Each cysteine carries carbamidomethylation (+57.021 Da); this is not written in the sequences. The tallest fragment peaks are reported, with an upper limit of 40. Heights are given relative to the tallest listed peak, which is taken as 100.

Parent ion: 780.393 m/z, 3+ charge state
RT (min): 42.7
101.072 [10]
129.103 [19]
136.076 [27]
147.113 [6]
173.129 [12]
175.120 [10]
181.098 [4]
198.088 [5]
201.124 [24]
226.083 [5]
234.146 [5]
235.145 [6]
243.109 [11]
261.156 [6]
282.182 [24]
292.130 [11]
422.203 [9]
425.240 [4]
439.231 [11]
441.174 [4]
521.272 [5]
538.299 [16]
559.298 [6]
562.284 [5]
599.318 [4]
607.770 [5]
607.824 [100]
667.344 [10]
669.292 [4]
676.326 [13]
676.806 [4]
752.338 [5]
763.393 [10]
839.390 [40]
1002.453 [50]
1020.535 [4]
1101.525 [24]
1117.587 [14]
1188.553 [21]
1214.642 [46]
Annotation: 147.113 y1 | 234.146 y2 | 763.393 y7 | 1020.535 y10 | 1117.587 y11 | 559.298 y11++ | 1214.642 y12 | 607.824 y12++ | 243.109 b2 | 439.231 b4 | 538.299 b5 | 667.344 b6 | 129.103 y1-H2O | 226.083 b2-NH3 | 422.203 b4-NH3 | 521.272 b5-NH3 | 101.072 a1 | 173.129 int. LS-CO | 201.124 int. LS | 425.240 int. PVVE
Leading candidate: QNPVVEQNSQPPSGLSSNQLSK selected as M+1
ID confidence: strong, 90%
Theoretical neutral mass: 2337.1561 Da
Intensity explained: 54%
Protein match: Transcription intermediary factor 1-alpha (TRIM24, O15164)
Residues: 437-458
Species: Homo sapiens
Order taken from the database: Q1-N2, P3-V4, Q7-Q10, S13-L15, S16-L20

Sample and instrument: The sample was taken from Homo sapiens. Recorded for this sample: material: bladder tissue; method: LC-MS/MS, Q Exactive HF. Digestion of the proteins employed trypsin. How were the ions fragmented? By HCD.